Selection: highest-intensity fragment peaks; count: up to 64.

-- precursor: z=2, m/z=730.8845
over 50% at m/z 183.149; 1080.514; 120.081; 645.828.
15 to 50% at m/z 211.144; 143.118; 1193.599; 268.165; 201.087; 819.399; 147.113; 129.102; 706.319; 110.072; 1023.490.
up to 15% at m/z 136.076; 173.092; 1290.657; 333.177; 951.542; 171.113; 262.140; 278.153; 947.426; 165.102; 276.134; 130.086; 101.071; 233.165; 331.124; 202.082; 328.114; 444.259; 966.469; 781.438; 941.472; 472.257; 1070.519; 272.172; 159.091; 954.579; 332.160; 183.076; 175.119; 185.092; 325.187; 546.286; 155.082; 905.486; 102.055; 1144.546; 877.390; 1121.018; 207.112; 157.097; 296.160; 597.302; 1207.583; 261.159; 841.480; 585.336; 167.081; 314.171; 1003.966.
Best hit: AVPLGGFLC(cam)NVADK (secure, 99%)
Modifications: carbamidomethylation on C9
Calculated monoisotopic mass: 1459.7493 Da
Intensity explained: 68%
Protein's organism: Homo sapiens
Precursor neutral mass: 1459.754 Da
Assignments:
ion	m/z
y1	147.113
y2	262.140
y3	333.177
y5	546.286
y6	706.319
y7	819.399
y8	966.469
y9	1023.490
y10	1080.514
y11	1193.599
y11²⁺	597.302
y12	1290.657
y12²⁺	645.828
b2	171.113
b3	268.165
y1-H2O	129.102
y1-NH3	130.086
a2	143.118
int. PL-CO	183.149
int. PL	211.144
int. FL-CO	233.165
int. FL	261.159
int. PLGG	325.187
int. PLGGF	472.257
int. PLGGFL	585.336
F immonium	120.081

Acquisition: The material is from Homo sapiens. Recorded for this sample: run type: fraction series; strain: Hep3B; material: cells; health: hepatocellular carcinoma; method: Q Exactive, data-dependent LC-MS/MS; fraction: fraction 14. Acquired with HCD fragmentation.